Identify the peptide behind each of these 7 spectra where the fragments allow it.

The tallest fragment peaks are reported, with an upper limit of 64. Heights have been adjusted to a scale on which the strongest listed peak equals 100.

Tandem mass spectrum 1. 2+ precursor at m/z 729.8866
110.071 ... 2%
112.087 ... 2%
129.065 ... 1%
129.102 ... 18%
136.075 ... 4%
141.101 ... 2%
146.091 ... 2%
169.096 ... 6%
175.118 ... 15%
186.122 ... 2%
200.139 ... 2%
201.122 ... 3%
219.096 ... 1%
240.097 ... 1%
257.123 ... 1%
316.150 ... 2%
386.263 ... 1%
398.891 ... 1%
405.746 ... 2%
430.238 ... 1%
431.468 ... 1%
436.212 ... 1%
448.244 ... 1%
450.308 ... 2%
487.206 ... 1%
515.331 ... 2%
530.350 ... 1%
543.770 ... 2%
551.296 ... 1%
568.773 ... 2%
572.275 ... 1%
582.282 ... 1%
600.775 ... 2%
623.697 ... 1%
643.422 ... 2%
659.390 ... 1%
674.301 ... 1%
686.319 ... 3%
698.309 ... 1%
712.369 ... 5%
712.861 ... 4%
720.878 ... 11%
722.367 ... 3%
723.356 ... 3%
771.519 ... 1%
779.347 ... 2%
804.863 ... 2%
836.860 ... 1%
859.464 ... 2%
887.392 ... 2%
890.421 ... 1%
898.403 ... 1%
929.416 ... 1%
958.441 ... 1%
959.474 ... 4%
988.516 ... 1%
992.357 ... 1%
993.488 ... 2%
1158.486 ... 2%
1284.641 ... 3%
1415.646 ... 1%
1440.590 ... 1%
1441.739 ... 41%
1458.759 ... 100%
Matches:
1. QQTLEAEEAKRR (high, 90%)
Fragment annotation:
110.071 ... 2% n/a
112.087 ... 2% imm(R-NH3)
129.065 ... 1% n/a
129.102 ... 18% n/a
136.075 ... 4% n/a
141.101 ... 2% n/a
146.091 ... 2% n/a
169.096 ... 6% n/a
175.118 ... 15% y1
186.122 ... 2% n/a
200.139 ... 2% n/a
201.122 ... 3% n/a
219.096 ... 1% n/a
240.097 ... 1% b2-NH3
257.123 ... 1% b2
316.150 ... 2% n/a
386.263 ... 1% n/a
398.891 ... 1% n/a
405.746 ... 2% n/a
430.238 ... 1% y7(2+)
431.468 ... 1% n/a
436.212 ... 1% n/a
448.244 ... 1% n/a
450.308 ... 2% n/a
487.206 ... 1% n/a
515.331 ... 2% n/a
530.350 ... 1% y4
543.770 ... 2% n/a
551.296 ... 1% y9(2+)
568.773 ... 2% n/a
572.275 ... 1% n/a
582.282 ... 1% b5-H2O
600.775 ... 2% n/a
623.697 ... 1% n/a
643.422 ... 2% n/a
659.390 ... 1% y5
674.301 ... 1% n/a
686.319 ... 3% n/a
698.309 ... 1% n/a
712.369 ... 5% n/a
712.861 ... 4% n/a
720.878 ... 11% prec-H2O(2+)
722.367 ... 3% n/a
723.356 ... 3% n/a
771.519 ... 1% n/a
779.347 ... 2% n/a
804.863 ... 2% n/a
836.860 ... 1% n/a
859.464 ... 2% y7
887.392 ... 2% n/a
890.421 ... 1% n/a
898.403 ... 1% n/a
929.416 ... 1% b8
958.441 ... 1% n/a
959.474 ... 4% n/a
988.516 ... 1% y8
992.357 ... 1% n/a
993.488 ... 2% n/a
1158.486 ... 2% n/a
1284.641 ... 3% b11
1415.646 ... 1% n/a
1440.590 ... 1% n/a
1441.739 ... 41% n/a
1458.759 ... 100% prec

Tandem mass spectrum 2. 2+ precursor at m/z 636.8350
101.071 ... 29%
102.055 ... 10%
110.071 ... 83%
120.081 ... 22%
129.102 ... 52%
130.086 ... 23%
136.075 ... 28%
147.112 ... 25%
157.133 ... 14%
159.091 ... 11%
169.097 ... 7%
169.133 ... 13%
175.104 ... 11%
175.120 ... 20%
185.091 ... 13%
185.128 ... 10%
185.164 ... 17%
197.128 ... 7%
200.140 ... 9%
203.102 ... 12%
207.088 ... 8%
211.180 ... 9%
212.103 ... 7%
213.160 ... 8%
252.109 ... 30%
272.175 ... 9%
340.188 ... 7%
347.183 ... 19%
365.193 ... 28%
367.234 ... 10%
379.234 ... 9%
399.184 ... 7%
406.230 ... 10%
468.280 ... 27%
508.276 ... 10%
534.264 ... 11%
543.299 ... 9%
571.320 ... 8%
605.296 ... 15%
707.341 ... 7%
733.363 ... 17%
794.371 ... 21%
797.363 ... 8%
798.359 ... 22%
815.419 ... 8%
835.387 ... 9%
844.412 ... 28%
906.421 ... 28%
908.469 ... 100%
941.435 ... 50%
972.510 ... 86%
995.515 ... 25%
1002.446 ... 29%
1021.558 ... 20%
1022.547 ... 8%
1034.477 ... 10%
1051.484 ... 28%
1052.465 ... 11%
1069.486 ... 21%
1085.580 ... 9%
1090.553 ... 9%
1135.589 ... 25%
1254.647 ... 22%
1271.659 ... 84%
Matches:
1. HNIPYIETSAK (very high, 99%)
Fragment annotation:
101.071 ... 29% n/a
102.055 ... 10% imm(E)
110.071 ... 83% imm(H)
120.081 ... 22% n/a
129.102 ... 52% y1-H2O
130.086 ... 23% y1-NH3
136.075 ... 28% imm(Y)
147.112 ... 25% y1
157.133 ... 14% n/a
159.091 ... 11% n/a
169.097 ... 7% n/a
169.133 ... 13% n/a
175.104 ... 11% n/a
175.120 ... 20% n/a
185.091 ... 13% n/a
185.128 ... 10% n/a
185.164 ... 17% n/a
197.128 ... 7% n/a
200.140 ... 9% y2-H2O
203.102 ... 12% n/a
207.088 ... 8% n/a
211.180 ... 9% n/a
212.103 ... 7% n/a
213.160 ... 8% n/a
252.109 ... 30% b2
272.175 ... 9% n/a
340.188 ... 7% n/a
347.183 ... 19% b3-H2O
365.193 ... 28% b3
367.234 ... 10% n/a
379.234 ... 9% n/a
399.184 ... 7% n/a
406.230 ... 10% y4
468.280 ... 27% n/a
508.276 ... 10% n/a
534.264 ... 11% n/a
543.299 ... 9% n/a
571.320 ... 8% n/a
605.296 ... 15% n/a
707.341 ... 7% n/a
733.363 ... 17% n/a
794.371 ... 21% n/a
797.363 ... 8% n/a
798.359 ... 22% n/a
815.419 ... 8% n/a
835.387 ... 9% n/a
844.412 ... 28% n/a
906.421 ... 28% n/a
908.469 ... 100% y8
941.435 ... 50% n/a
972.510 ... 86% n/a
995.515 ... 25% n/a
1002.446 ... 29% n/a
1021.558 ... 20% y9
1022.547 ... 8% n/a
1034.477 ... 10% n/a
1051.484 ... 28% n/a
1052.465 ... 11% n/a
1069.486 ... 21% n/a
1085.580 ... 9% n/a
1090.553 ... 9% n/a
1135.589 ... 25% y10
1254.647 ... 22% n/a
1271.659 ... 84% n/a

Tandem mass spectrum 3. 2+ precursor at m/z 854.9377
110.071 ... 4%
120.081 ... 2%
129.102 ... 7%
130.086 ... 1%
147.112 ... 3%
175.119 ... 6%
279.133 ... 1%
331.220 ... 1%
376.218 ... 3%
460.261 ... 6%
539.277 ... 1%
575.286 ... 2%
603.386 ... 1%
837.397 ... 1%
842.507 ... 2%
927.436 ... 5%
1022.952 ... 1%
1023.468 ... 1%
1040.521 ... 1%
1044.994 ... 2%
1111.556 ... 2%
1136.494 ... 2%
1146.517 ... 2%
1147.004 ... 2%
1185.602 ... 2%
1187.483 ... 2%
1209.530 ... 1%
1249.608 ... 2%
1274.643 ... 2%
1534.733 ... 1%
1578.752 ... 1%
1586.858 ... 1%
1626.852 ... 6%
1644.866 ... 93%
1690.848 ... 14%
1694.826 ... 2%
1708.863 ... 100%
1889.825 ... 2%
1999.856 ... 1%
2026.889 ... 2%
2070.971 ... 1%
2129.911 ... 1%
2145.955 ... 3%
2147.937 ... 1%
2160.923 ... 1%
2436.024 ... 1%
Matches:
1. LKEIFM[Oxidation]QVEDERR (high, 90%)
Fragment annotation:
110.071 ... 4% n/a
120.081 ... 2% imm(F)
129.102 ... 7% n/a
130.086 ... 1% n/a
147.112 ... 3% n/a
175.119 ... 6% y1
279.133 ... 1% n/a
331.220 ... 1% y2
376.218 ... 3% n/a
460.261 ... 6% y3
539.277 ... 1% n/a
575.286 ... 2% y4
603.386 ... 1% n/a
837.397 ... 1% n/a
842.507 ... 2% n/a
927.436 ... 5% n/a
1022.952 ... 1% n/a
1023.468 ... 1% n/a
1040.521 ... 1% n/a
1044.994 ... 2% n/a
1111.556 ... 2% n/a
1136.494 ... 2% n/a
1146.517 ... 2% n/a
1147.004 ... 2% n/a
1185.602 ... 2% n/a
1187.483 ... 2% n/a
1209.530 ... 1% n/a
1249.608 ... 2% b10
1274.643 ... 2% y10-CH4SO
1534.733 ... 1% b12
1578.752 ... 1% y12-NH3
1586.858 ... 1% n/a
1626.852 ... 6% n/a
1644.866 ... 93% n/a
1690.848 ... 14% n/a
1694.826 ... 2% n/a
1708.863 ... 100% prec
1889.825 ... 2% n/a
1999.856 ... 1% n/a
2026.889 ... 2% n/a
2070.971 ... 1% n/a
2129.911 ... 1% n/a
2145.955 ... 3% n/a
2147.937 ... 1% n/a
2160.923 ... 1% n/a
2436.024 ... 1% n/a

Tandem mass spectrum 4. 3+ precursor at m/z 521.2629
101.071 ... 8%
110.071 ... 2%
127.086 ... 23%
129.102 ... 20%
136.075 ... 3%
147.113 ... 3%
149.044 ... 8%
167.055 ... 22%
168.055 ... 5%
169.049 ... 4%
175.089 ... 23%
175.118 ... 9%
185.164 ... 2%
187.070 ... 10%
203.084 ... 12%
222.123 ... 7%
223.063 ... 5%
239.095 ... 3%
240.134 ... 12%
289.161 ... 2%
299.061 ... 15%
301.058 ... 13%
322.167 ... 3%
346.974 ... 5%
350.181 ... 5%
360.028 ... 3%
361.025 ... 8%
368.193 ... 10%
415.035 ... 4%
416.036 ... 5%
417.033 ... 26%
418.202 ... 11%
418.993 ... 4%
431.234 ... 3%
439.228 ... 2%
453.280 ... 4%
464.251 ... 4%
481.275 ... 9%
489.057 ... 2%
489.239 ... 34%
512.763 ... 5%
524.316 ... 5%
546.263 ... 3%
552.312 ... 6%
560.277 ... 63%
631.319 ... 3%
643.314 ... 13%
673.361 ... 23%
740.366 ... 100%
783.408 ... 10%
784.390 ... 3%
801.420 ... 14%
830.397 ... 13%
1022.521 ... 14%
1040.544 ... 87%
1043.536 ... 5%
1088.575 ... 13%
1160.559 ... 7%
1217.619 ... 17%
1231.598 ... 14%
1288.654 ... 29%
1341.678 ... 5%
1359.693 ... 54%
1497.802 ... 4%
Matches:
1. AMAAEAEASREARAK (high, 90%)
Fragment annotation:
101.071 ... 8% n/a
110.071 ... 2% n/a
127.086 ... 23% n/a
129.102 ... 20% y1-H2O
136.075 ... 3% n/a
147.113 ... 3% y1
149.044 ... 8% n/a
167.055 ... 22% n/a
168.055 ... 5% n/a
169.049 ... 4% n/a
175.089 ... 23% a2
175.118 ... 9% n/a
185.164 ... 2% n/a
187.070 ... 10% n/a
203.084 ... 12% b2
222.123 ... 7% n/a
223.063 ... 5% n/a
239.095 ... 3% n/a
240.134 ... 12% n/a
289.161 ... 2% n/a
299.061 ... 15% n/a
301.058 ... 13% n/a
322.167 ... 3% n/a
346.974 ... 5% n/a
350.181 ... 5% n/a
360.028 ... 3% n/a
361.025 ... 8% n/a
368.193 ... 10% n/a
415.035 ... 4% n/a
416.036 ... 5% n/a
417.033 ... 26% n/a
418.202 ... 11% n/a
418.993 ... 4% n/a
431.234 ... 3% n/a
439.228 ... 2% n/a
453.280 ... 4% n/a
464.251 ... 4% n/a
481.275 ... 9% n/a
489.057 ... 2% n/a
489.239 ... 34% n/a
512.763 ... 5% n/a
524.316 ... 5% n/a
546.263 ... 3% n/a
552.312 ... 6% n/a
560.277 ... 63% n/a
631.319 ... 3% n/a
643.314 ... 13% n/a
673.361 ... 23% n/a
740.366 ... 100% n/a
783.408 ... 10% n/a
784.390 ... 3% n/a
801.420 ... 14% n/a
830.397 ... 13% n/a
1022.521 ... 14% n/a
1040.544 ... 87% n/a
1043.536 ... 5% n/a
1088.575 ... 13% y10
1160.559 ... 7% n/a
1217.619 ... 17% y11
1231.598 ... 14% n/a
1288.654 ... 29% y12
1341.678 ... 5% y13-H2O
1359.693 ... 54% y13
1497.802 ... 4% n/a

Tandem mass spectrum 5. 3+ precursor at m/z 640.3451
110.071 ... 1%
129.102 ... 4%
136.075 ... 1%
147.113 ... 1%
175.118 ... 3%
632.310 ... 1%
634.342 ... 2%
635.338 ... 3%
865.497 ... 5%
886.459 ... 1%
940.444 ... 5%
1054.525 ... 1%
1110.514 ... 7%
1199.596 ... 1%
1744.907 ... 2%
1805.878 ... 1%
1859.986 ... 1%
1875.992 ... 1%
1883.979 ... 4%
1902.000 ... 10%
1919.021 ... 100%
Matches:
1. QLVPRRDQALTEEHAR (low, 60%)
Fragment annotation:
110.071 ... 1% imm(H)
129.102 ... 4% n/a
136.075 ... 1% n/a
147.113 ... 1% n/a
175.118 ... 3% y1
632.310 ... 1% n/a
634.342 ... 2% prec-H2O(3+)
635.338 ... 3% n/a
865.497 ... 5% b7
886.459 ... 1% n/a
940.444 ... 5% n/a
1054.525 ... 1% y9
1110.514 ... 7% n/a
1199.596 ... 1% n/a
1744.907 ... 2% b15
1805.878 ... 1% n/a
1859.986 ... 1% n/a
1875.992 ... 1% n/a
1883.979 ... 4% n/a
1902.000 ... 10% n/a
1919.021 ... 100% prec

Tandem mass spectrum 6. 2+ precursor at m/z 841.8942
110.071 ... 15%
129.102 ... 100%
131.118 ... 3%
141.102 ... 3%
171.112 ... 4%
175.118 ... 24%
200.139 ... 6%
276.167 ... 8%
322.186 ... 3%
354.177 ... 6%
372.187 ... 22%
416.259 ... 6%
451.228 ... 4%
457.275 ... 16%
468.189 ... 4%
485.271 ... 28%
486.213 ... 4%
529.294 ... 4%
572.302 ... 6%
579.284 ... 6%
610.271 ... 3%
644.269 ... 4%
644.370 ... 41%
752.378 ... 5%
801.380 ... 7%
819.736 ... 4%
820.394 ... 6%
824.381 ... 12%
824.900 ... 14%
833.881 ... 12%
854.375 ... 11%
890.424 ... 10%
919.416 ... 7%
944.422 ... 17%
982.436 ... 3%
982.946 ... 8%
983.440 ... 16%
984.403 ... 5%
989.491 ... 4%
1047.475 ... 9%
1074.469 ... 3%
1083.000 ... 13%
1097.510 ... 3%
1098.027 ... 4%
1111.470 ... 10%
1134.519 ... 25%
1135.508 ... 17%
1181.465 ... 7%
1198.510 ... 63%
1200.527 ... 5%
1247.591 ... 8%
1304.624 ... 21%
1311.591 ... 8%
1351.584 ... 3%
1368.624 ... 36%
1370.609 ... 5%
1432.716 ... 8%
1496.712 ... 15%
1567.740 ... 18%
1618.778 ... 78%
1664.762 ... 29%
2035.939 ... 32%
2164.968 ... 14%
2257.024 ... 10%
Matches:
1. DAKGISQEQM[Oxidation]QEFR (very high, 99%)
Fragment annotation:
110.071 ... 15% n/a
129.102 ... 100% n/a
131.118 ... 3% n/a
141.102 ... 3% n/a
171.112 ... 4% n/a
175.118 ... 24% y1
200.139 ... 6% n/a
276.167 ... 8% n/a
322.186 ... 3% y2
354.177 ... 6% b4-H2O
372.187 ... 22% b4
416.259 ... 6% n/a
451.228 ... 4% y3
457.275 ... 16% a5
468.189 ... 4% n/a
485.271 ... 28% b5
486.213 ... 4% n/a
529.294 ... 4% n/a
572.302 ... 6% b6
579.284 ... 6% y4
610.271 ... 3% n/a
644.269 ... 4% n/a
644.370 ... 41% n/a
752.378 ... 5% n/a
801.380 ... 7% n/a
819.736 ... 4% n/a
820.394 ... 6% n/a
824.381 ... 12% n/a
824.900 ... 14% n/a
833.881 ... 12% n/a
854.375 ... 11% y6
890.424 ... 10% n/a
919.416 ... 7% n/a
944.422 ... 17% n/a
982.436 ... 3% n/a
982.946 ... 8% n/a
983.440 ... 16% n/a
984.403 ... 5% n/a
989.491 ... 4% n/a
1047.475 ... 9% y8-CH4SO
1074.469 ... 3% n/a
1083.000 ... 13% n/a
1097.510 ... 3% n/a
1098.027 ... 4% n/a
1111.470 ... 10% y8
1134.519 ... 25% y9-CH4SO
1135.508 ... 17% n/a
1181.465 ... 7% n/a
1198.510 ... 63% y9
1200.527 ... 5% n/a
1247.591 ... 8% y10-CH4SO
1304.624 ... 21% y11-CH4SO
1311.591 ... 8% y10
1351.584 ... 3% y11-NH3
1368.624 ... 36% y11
1370.609 ... 5% n/a
1432.716 ... 8% y12-CH4SO
1496.712 ... 15% y12
1567.740 ... 18% y13
1618.778 ... 78% n/a
1664.762 ... 29% n/a
2035.939 ... 32% n/a
2164.968 ... 14% n/a
2257.024 ... 10% n/a

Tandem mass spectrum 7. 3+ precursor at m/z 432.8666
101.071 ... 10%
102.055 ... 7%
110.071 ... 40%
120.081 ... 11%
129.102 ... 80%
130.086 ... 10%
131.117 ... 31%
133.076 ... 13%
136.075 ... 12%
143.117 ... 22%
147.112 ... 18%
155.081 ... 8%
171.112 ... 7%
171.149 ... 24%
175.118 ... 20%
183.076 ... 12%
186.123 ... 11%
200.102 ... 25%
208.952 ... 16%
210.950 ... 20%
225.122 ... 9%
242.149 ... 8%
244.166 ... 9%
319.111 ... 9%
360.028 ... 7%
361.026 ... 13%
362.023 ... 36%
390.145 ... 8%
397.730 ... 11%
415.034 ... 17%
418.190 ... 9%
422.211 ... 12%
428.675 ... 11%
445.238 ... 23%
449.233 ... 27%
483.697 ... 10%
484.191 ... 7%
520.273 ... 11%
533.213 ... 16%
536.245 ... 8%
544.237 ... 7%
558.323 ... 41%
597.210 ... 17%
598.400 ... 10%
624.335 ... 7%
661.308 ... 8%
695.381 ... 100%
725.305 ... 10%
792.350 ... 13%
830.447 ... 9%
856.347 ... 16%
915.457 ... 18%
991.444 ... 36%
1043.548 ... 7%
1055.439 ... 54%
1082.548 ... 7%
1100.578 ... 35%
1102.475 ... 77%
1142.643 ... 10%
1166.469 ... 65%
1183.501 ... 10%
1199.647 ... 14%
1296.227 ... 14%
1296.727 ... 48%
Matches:
1. LQAQMKDC[Carbamidomethyl]M[Oxidation]R (very high, 99%)
Fragment annotation:
101.071 ... 10% imm(Q)
102.055 ... 7% n/a
110.071 ... 40% n/a
120.081 ... 11% n/a
129.102 ... 80% n/a
130.086 ... 10% n/a
131.117 ... 31% n/a
133.076 ... 13% n/a
136.075 ... 12% n/a
143.117 ... 22% n/a
147.112 ... 18% n/a
155.081 ... 8% n/a
171.112 ... 7% n/a
171.149 ... 24% n/a
175.118 ... 20% y1
183.076 ... 12% n/a
186.123 ... 11% n/a
200.102 ... 25% n/a
208.952 ... 16% n/a
210.950 ... 20% n/a
225.122 ... 9% b2-NH3
242.149 ... 8% b2
244.166 ... 9% n/a
319.111 ... 9% n/a
360.028 ... 7% n/a
361.026 ... 13% n/a
362.023 ... 36% n/a
390.145 ... 8% n/a
397.730 ... 11% n/a
415.034 ... 17% n/a
418.190 ... 9% n/a
422.211 ... 12% n/a
428.675 ... 11% y6(2+)
445.238 ... 23% n/a
449.233 ... 27% n/a
483.697 ... 10% y7-H2O(2+)
484.191 ... 7% y7-NH3(2+)
520.273 ... 11% n/a
533.213 ... 16% y4-CH4SO
536.245 ... 8% n/a
544.237 ... 7% n/a
558.323 ... 41% n/a
597.210 ... 17% y4
598.400 ... 10% n/a
624.335 ... 7% n/a
661.308 ... 8% y5-CH4SO
695.381 ... 100% n/a
725.305 ... 10% y5
792.350 ... 13% y6-CH4SO
830.447 ... 9% n/a
856.347 ... 16% y6
915.457 ... 18% n/a
991.444 ... 36% y8-CH4SO
1043.548 ... 7% n/a
1055.439 ... 54% y8
1082.548 ... 7% n/a
1100.578 ... 35% n/a
1102.475 ... 77% n/a
1142.643 ... 10% n/a
1166.469 ... 65% y9-NH3
1183.501 ... 10% y9
1199.647 ... 14% n/a
1296.227 ... 14% n/a
1296.727 ... 48% n/a

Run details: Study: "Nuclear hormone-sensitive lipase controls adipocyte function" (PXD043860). The material is from Homo sapiens. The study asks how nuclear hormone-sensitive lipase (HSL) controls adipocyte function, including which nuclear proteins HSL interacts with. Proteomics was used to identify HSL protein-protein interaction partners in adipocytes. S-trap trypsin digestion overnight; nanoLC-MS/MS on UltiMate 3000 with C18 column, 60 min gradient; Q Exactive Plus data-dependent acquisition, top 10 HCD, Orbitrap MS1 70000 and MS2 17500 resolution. The protease used was trypsin. The peak lists were processed by MaxQuant, which moves fragments of known charge to their 1+ m/z.